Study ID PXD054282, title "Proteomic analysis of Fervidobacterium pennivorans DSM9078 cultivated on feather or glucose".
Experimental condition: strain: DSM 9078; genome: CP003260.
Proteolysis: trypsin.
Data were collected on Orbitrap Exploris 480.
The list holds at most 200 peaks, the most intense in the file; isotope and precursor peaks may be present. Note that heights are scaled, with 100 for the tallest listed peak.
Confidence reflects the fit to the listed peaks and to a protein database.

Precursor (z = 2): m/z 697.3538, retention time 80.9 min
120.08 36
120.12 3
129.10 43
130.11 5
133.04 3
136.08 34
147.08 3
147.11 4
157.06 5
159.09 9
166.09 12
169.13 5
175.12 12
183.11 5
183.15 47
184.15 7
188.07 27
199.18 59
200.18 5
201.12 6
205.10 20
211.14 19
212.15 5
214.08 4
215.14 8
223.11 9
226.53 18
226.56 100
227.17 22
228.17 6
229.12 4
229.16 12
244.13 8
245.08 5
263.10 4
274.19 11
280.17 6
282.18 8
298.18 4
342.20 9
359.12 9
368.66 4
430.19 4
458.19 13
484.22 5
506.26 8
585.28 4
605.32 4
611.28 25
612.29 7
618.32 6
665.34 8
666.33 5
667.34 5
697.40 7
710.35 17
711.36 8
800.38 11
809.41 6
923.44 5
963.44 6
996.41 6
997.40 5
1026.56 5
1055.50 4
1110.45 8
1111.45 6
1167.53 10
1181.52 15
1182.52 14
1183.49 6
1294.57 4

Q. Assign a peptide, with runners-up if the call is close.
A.
1. ILDENVVKDYW (secure, 99%)

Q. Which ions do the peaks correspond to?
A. Y immonium 136.08 | W immonium 159.09 | a2 199.18 | a2 isotope 200.18 | y1 205.10 | b2 227.17 | b3 342.20 | int DEN 359.12 | int DENV 458.19 | int VKDY 506.26 | b5 585.28 | y4 611.28 | y4 isotope 612.29 | b6-NH3 667.34 | y5 710.35 | y5 isotope 711.36 | y6 809.41 | y7 923.44 | b9 1026.56 | y9 1167.53

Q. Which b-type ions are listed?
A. b2, b3, b5 and b9.

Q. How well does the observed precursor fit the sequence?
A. theoretical_mz=697.3535; error=+0.4 ppm.

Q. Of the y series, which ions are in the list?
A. y1, y4, y5, y6, y7 and y9.

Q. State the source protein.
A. ABC-type dipeptide transport system, periplasmic component (Ferpe_1837, H9UEE5), residues 516 to 526.